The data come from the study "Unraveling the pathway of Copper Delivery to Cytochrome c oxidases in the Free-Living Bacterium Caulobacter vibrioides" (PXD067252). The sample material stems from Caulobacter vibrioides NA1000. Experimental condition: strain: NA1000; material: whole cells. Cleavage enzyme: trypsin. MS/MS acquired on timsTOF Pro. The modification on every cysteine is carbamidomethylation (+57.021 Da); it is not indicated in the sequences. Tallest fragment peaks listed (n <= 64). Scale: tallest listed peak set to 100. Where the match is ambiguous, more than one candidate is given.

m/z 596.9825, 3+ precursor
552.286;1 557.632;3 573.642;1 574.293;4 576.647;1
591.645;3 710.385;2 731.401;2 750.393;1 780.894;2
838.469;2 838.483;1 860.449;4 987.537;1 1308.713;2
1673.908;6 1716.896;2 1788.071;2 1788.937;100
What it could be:
- DRRPELYTALSSGRPA (prob. 0.60)
Fragment annotation: y6 (574.293) | b6-NH3 (750.393) | y15 (1673.908) | parent (1788.937)